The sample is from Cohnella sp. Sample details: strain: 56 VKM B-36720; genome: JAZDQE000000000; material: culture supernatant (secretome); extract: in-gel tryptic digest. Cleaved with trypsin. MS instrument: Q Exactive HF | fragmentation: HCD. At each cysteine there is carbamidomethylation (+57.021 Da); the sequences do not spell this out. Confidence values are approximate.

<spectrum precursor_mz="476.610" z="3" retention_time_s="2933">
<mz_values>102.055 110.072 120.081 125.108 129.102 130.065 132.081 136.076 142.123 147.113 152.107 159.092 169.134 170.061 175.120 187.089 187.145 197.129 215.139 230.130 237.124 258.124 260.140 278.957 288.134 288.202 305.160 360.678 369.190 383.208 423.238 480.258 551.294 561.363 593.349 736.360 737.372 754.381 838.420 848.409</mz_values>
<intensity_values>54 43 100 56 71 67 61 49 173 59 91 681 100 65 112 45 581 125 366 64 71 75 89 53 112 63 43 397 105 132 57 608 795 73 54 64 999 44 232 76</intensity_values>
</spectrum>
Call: (ac)-SIRPEEISTLIK (probable, 90%)
Mods: acetylation on the N-terminus | Bond coverage: 5 of 11 | Order not shown by the fragments: S1-I2, R3-E6, S8-T9
Explained peaks: 102.06 -> a1, 129.10 -> y1-H2O, 147.11 -> y1, 187.15 -> y3++, 215.14 -> a2, 561.36 -> y5, 593.35 -> y10++, 736.36 -> b6-H2O, 754.38 -> b6